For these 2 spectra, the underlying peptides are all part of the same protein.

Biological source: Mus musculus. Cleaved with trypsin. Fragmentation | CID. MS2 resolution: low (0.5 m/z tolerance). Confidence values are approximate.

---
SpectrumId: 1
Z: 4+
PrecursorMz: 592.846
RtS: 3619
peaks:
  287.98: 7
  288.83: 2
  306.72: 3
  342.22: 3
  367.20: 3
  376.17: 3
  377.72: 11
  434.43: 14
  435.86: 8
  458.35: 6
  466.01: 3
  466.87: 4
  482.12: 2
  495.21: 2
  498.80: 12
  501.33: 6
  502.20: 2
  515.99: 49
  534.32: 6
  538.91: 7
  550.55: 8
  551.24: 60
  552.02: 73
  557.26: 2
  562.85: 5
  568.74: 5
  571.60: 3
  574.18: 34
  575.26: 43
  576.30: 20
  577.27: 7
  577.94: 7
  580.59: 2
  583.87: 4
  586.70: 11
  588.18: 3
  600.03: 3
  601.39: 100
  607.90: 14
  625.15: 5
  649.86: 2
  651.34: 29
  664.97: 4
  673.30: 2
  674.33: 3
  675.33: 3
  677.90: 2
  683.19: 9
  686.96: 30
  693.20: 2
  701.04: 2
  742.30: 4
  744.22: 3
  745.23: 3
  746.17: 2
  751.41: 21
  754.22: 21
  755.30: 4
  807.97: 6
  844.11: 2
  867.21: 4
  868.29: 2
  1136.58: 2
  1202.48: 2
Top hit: (+229.16)-GDLPAALEASIAC(+57.02)HK(+229.16)K(+229.16), 99%
Fragment assignments: 376.17 (y1) | 377.72 (b6(2+)) | 434.43 (b7(2+)) | 435.86 (y3(2+)) | 498.80 (b8(2+)) | 515.99 (y4(2+)) | 534.32 (b9(2+)) | 551.24 (y5(2+)) | 577.94 (b10(2+)) | 586.70 (y12(3+)) | 607.90 (y6(2+)) | 651.34 (y7(2+)) | 683.19 (b5) | 686.96 (y8(2+)) | 751.41 (y9(2+)) | 754.22 (b6) | 755.30 (b6 isotope) | 807.97 (y10(2+)) | 1136.58 (b10-H2O)

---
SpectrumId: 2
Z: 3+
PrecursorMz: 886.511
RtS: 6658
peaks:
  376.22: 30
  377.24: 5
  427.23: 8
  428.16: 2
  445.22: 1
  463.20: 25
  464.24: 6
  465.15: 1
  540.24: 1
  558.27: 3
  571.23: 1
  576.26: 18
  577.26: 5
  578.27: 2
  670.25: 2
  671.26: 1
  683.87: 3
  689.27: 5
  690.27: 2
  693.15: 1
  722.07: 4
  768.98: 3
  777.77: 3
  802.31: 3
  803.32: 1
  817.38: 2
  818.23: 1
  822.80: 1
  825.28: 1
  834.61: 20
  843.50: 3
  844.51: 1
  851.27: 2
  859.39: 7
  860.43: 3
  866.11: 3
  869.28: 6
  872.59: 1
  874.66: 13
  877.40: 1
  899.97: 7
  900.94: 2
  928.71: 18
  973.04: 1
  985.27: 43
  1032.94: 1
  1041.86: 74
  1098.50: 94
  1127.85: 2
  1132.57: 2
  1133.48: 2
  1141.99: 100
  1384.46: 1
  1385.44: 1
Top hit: (+229.16)-QNVVFSSETYSTLIGLLLSK(+229.16), 99%
Fragment assignments: 376.22 (y1) | 377.24 (y1 isotope) | 463.20 (y2) | 464.24 (y2 isotope) | 558.27 (y3-H2O) | 576.26 (y3) | 577.26 (y3 isotope) | 683.87 (b10-H2O(2+)) | 689.27 (y4) | 690.27 (y4 isotope) | 777.77 (b12-H2O(2+)) | 802.31 (y5) | 803.32 (y5 isotope) | 817.38 (b5) | 818.23 (b5 isotope) | 843.50 (b13(2+)) | 859.39 (y6) | 860.43 (y6 isotope) | 899.97 (b14(2+)) | 928.71 (b15(2+)) | 985.27 (b16(2+)) | 1041.86 (b17(2+)) | 1098.50 (b18(2+)) | 1132.57 (b19-H2O(2+)) | 1141.99 (b19(2+))

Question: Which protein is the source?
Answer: Leucine-rich PPR motif-containing protein, mitochondrial (Lrpprc, Q6PB66).

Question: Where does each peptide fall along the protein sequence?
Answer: GDLPAALEASIACHKK (835-850), QNVVFSSETYSTLIGLLLSK (1060-1079).

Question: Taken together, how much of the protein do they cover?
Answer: Covered: 36 of 1392 residues = 3%.